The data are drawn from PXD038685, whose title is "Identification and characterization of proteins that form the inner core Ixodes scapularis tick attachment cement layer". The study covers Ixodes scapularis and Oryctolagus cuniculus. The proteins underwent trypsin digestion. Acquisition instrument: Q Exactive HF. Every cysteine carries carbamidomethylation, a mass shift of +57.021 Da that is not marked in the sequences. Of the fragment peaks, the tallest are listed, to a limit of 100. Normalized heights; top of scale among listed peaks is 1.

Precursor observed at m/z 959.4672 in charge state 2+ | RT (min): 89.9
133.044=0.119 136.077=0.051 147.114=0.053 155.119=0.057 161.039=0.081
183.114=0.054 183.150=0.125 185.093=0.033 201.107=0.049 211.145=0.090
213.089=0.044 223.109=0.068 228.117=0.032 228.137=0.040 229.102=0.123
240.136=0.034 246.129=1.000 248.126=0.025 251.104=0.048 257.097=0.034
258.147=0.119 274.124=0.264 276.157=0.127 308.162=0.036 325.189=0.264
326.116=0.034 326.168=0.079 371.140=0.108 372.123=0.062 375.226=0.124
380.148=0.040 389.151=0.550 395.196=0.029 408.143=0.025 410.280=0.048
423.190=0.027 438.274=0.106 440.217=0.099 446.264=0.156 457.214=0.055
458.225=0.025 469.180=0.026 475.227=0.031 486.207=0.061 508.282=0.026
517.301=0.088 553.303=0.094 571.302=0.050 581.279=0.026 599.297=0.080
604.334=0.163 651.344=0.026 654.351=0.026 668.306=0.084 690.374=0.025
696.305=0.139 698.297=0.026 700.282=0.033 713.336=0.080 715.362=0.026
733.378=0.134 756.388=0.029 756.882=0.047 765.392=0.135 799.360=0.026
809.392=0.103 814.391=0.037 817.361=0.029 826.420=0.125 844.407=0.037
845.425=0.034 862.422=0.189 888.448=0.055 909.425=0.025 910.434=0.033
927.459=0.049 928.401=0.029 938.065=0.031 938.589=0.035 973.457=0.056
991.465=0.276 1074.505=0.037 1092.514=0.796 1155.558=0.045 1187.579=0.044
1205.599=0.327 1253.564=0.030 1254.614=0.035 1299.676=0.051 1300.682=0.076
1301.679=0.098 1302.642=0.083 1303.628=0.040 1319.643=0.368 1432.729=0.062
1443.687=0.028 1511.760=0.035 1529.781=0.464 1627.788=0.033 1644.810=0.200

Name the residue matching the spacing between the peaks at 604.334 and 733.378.
The spacing of 129.044 matches glutamate (E), whose residue mass is 129.043.

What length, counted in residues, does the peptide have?
17 residues in total.

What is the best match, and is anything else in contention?
CIDPLNLTEEESAAVEK - very high

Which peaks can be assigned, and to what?
a1 133.044, y1 147.114, int(PL-CO) 183.150, int(DP-CO) 185.093, int(PL) 211.145, int(DP) 213.089, int(LN) 228.137, a2 246.129, y2-H2O 258.147, b2 274.124, y2 276.157, int(PLN) 325.189, b3-H2O 371.140, y3 375.226, b3 389.151, int(PLNL) 438.274, int(DPLN) 440.217, y4 446.264, int(NLTE) 458.225, b4 486.207, y5 517.301, b5-H2O 581.279, y6 604.334, b6-NH3 696.305, b6 713.336, y7-H2O 715.362, y7 733.378, y14-H2O++ 756.388, y14-NH3++ 756.882, y14++ 765.392, b7-NH3 809.392, y15-NH3++ 814.391, b7 826.420, y8-H2O 844.407, y8 862.422, b8-NH3 910.434, b8 927.459, y9-H2O 973.457, y9 991.465, y10-H2O 1074.505, y10 1092.514, y11-H2O 1187.579, y11 1205.599, y12 1319.643, y13 1432.729, y14-H2O 1511.760, y14 1529.781, y15-NH3 1627.788, y15 1644.810

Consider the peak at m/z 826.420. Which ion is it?
The m/z 826.420 peak is b7, meaning the first 7 residues (CIDPLNL), charge 1+.

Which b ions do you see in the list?
b2, b3, b4, b6, b7 and b8.

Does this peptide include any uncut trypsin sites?
No missed cleavages.

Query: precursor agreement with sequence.
The m/z calculates to 959.4591, so the error is +8.4 ppm.